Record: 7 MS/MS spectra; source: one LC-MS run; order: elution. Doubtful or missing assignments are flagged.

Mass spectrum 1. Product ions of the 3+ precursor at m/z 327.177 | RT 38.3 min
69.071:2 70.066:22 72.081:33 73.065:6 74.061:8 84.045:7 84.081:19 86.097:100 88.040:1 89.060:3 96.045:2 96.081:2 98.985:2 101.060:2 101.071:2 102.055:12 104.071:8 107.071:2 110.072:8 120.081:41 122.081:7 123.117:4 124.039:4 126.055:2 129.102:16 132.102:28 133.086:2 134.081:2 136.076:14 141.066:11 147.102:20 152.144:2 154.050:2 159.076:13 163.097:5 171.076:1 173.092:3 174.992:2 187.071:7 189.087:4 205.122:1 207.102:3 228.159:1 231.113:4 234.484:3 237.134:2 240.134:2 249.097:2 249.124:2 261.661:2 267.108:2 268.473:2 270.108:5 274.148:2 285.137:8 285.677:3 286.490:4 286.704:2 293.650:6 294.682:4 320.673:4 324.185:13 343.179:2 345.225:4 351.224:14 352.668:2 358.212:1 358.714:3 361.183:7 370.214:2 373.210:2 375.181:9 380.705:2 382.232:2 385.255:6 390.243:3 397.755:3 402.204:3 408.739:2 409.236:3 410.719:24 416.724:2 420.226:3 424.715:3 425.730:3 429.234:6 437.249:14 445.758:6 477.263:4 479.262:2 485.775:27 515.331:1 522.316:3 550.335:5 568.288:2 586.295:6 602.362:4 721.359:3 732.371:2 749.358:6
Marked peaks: 72.081 (imm(V)), 84.045 (imm(E-H2O)), 84.081 (imm(K-NH3)), 86.097 (imm(L/I)), 88.040 (imm(D)), 102.055 (imm(E)), 132.102 (y1), 136.076 (imm(Y)), 240.134 (b2-H2O), 285.137 (b5-NH3++), 293.650 (b5++), 375.181 (b6++), 424.715 (b7++), 568.288 (b5-H2O), 586.295 (b5), 721.359 (a6), 749.358 (b6)
Assignment: KERGDYVL
How sure: 70%

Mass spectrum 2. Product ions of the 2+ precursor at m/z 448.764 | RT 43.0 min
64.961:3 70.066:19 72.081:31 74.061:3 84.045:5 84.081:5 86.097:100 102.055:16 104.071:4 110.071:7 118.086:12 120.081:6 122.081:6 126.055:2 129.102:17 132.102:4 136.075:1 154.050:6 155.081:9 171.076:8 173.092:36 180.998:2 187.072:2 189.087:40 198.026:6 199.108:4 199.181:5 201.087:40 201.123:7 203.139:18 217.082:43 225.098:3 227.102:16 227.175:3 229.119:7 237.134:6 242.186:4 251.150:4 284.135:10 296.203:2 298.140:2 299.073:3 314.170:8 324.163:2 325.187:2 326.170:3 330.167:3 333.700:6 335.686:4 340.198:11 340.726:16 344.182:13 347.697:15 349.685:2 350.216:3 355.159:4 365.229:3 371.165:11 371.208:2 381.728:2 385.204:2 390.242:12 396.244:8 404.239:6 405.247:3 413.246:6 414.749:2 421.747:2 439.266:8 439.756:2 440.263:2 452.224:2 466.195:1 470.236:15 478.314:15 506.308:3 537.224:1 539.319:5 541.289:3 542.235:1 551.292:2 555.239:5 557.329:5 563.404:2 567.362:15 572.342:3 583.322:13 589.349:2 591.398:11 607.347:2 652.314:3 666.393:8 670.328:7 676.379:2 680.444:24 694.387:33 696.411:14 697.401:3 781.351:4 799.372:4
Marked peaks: 72.081 (imm(V)), 84.045 (imm(E-H2O)), 84.081 (imm(K-NH3)), 86.097 (imm(L/I)), 102.055 (imm(E)), 110.071 (imm(H)), 189.087 (a2), 203.139 (y2), 217.082 (b2), 237.134 (int VH), 242.186 (int LK), 251.150 (int HL), 330.167 (b3), 340.198 (y3), 340.726 (y6++), 347.697 (b6++), 350.216 (int VHL), 365.229 (int KVH), 396.244 (y7-H2O++), 404.239 (b7++), 405.247 (y7++), 439.266 (y4), 439.756 (p-H2O++), 478.314 (int LKVH), 539.319 (b5-H2O), 557.329 (b5), 567.362 (y5), 666.393 (a6), 676.379 (b6-H2O), 680.444 (y6), 694.387 (b6)
Assignment: SELKVHLA
How sure: 99%
Modified residues: none
Formula: C40H69N11O12
Calculated monoisotopic mass: 895.5127 Da
Another precursor seems to contribute: AELLVSHGA/2 at m/z 448.75, with 201.087 (b2), 284.135 (y3), 314.170 (b3), 371.165 (y4), 470.236 (y5), 583.322 (y6)

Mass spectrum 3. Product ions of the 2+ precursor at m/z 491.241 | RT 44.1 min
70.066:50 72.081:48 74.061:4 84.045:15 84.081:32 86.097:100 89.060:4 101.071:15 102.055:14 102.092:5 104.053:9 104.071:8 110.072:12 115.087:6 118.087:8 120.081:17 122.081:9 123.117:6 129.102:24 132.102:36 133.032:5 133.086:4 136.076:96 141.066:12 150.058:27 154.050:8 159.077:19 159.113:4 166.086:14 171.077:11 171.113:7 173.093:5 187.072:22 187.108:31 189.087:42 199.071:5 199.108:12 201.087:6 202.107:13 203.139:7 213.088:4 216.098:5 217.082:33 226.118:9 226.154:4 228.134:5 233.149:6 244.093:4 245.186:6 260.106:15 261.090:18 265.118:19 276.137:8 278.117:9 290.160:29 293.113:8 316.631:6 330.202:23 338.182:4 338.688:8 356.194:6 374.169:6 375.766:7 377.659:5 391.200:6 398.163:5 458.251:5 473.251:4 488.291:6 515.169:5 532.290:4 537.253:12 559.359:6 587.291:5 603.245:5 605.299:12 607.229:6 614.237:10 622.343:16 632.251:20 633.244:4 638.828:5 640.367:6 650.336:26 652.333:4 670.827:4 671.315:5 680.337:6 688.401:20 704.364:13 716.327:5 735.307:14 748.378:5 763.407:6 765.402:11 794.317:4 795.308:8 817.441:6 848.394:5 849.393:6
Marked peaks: 72.081 (imm(V)), 84.045 (imm(E-H2O)), 84.081 (imm(K-NH3)), 86.097 (imm(L/I)), 101.071 (imm(Q)), 102.055 (imm(E)), 104.053 (imm(M)), 150.058 (y1), 189.087 (a2), 199.071 (b2-H2O), 217.082 (b2), 260.106 (y2-H2O), 261.090 (y2-NH3), 278.117 (y2), 488.291 (int M(ox)KLV), 587.291 (b5-H2O), 605.299 (b5), 640.367 (b6-CH4SO), 704.364 (b6), 748.378 (y6-NH3), 765.402 (y6)
Assignment: SEM(ox)KLVQM
How sure: 99%
Modified residues: oxidation on M3
Formula: C40H72N10O14S2
Calculated monoisotopic mass: 980.4671 Da

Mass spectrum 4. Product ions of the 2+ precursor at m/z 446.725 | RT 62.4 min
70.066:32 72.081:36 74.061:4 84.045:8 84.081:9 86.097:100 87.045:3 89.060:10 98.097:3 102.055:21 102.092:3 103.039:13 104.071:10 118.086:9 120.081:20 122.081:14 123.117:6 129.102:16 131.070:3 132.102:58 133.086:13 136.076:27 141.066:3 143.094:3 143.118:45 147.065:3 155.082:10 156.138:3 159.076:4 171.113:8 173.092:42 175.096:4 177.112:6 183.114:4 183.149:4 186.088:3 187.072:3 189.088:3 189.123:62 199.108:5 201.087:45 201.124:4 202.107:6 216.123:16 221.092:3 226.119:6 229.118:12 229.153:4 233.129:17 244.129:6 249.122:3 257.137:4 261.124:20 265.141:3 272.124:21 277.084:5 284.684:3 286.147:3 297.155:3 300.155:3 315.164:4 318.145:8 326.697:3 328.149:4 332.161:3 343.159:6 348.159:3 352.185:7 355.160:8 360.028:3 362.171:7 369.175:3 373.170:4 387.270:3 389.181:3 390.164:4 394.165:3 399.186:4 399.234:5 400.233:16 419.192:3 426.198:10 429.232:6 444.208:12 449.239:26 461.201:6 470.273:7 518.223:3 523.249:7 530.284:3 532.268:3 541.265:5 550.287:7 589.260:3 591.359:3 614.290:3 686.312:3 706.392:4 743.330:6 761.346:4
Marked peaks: 70.066 (imm(P)), 74.061 (imm(T)), 84.045 (imm(E-H2O)), 86.097 (imm(L/I)), 102.055 (imm(E)), 132.102 (y1), 136.076 (imm(Y)), 171.113 (y2-H2O), 173.092 (a2), 189.123 (y2), 199.108 (int TP), 201.087 (b2), 221.092 (int YG), 233.129 (int PY-CO), 244.129 (a3), 261.124 (int PY), 272.124 (b3), 315.164 (a4), 318.145 (int PYG), 343.159 (b4), 352.185 (y3), 362.171 (int TPY), 373.170 (int EAAT), 419.192 (int TPYG), 426.198 (b5-H2O), 444.208 (b5), 449.239 (y4), 523.249 (b6-H2O), 541.265 (b6), 550.287 (y5), 686.312 (b7-H2O), 743.330 (b8-H2O), 761.346 (b8)
Assignment: AEAATPYGI
How sure: 99%
Modified residues: none
Formula: C40H61N9O14
Calculated monoisotopic mass: 891.4338 Da

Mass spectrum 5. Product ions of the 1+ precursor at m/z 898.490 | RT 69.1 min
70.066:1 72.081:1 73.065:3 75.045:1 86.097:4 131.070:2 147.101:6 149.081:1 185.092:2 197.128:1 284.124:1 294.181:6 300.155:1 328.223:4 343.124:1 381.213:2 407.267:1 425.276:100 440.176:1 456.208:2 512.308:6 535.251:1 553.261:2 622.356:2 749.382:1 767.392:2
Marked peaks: 70.066 (imm(P)), 72.081 (imm(V)), 86.097 (imm(L/I)), 185.092 (int SP), 197.128 (int PV), 294.181 (int PPV), 300.155 (b3), 328.223 (y3), 381.213 (int SPPV), 407.267 (y4-H2O), 425.276 (y4), 456.208 (b5-H2O), 512.308 (y5), 553.261 (b6-H2O), 749.382 (b8-H2O), 767.392 (b8)
Assignment: ELGSSPPVL
How sure: 45%
Close rivals: ADISSPPVL (45%)
The evidence is split between these peptides.

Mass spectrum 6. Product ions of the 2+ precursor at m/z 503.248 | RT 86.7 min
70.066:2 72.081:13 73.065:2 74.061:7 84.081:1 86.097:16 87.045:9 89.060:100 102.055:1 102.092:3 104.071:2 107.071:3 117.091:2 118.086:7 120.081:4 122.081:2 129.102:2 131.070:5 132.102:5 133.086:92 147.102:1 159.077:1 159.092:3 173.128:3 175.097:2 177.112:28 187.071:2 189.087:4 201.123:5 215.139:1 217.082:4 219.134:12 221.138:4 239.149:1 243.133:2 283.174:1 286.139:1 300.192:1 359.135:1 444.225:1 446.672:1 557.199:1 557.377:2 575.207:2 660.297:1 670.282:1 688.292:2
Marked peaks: 72.081 (imm(V)), 74.061 (imm(T)), 86.097 (imm(L/I)), 102.055 (imm(E)), 118.086 (y1), 159.092 (imm(W)), 189.087 (a2), 201.123 (y2-H2O), 217.082 (b2), 219.134 (y2), 300.192 (y3-H2O), 557.199 (b5-H2O), 575.207 (b5), 660.297 (a6), 670.282 (b6-H2O), 688.292 (b6)
Assignment: SEWDGIVTV
How sure: 99%
Modified residues: none
Formula: C45H68N10O16
Calculated monoisotopic mass: 1004.4815 Da

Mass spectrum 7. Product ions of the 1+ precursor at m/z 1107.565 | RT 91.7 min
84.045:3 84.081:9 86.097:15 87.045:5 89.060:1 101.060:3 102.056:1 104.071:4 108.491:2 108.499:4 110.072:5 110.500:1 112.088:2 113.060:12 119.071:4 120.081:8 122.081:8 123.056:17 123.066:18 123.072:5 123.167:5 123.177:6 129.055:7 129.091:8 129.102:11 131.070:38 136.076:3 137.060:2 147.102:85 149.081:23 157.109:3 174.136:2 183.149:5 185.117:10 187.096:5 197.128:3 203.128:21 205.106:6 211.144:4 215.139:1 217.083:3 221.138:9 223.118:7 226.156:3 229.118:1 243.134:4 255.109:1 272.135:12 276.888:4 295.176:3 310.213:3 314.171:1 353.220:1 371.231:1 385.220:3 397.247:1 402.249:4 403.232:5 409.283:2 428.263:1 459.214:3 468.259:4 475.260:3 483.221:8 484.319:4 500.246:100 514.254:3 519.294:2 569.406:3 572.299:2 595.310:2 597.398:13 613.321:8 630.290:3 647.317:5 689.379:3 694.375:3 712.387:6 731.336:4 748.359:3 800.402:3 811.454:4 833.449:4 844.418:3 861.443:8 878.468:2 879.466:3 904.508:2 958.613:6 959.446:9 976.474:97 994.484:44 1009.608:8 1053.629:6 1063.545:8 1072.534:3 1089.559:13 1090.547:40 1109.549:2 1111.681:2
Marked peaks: 86.097 (imm(L/I)), 112.088 (imm(R-NH3)), 120.081 (imm(F)), 229.118 (y2-H2O), 272.135 (b2), 385.220 (b3), 483.221 (b4-NH3), 500.246 (b4), 630.290 (b5-NH3), 647.317 (b5), 731.336 (b6-NH3), 748.359 (b6), 833.449 (a7), 844.418 (b7-NH3), 861.443 (b7), 959.446 (b8-NH3), 976.474 (b8), 1089.559 (p-H2O), 1090.547 (p-NH3)
Assignment: RDLDFTIDL
How sure: 99%
Modified residues: none
Formula: C49H78N12O17
Calculated monoisotopic mass: 1106.5608 Da

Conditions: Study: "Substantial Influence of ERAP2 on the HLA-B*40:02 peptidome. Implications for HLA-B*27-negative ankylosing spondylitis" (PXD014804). Organism: Homo sapiens. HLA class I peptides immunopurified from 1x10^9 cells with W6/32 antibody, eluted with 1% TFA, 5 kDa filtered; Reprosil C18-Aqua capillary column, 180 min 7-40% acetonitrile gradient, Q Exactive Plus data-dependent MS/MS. Recorded for this sample: strain: HMy2.C1R transfected with HLA-B*40:02; material: B lymphoblastoid cells; extract: HLA class I-bound peptides (W6/32 immunoaffinity, acid elution). The peptides were analyzed without enzymatic digestion. Ions fragmented via HCD.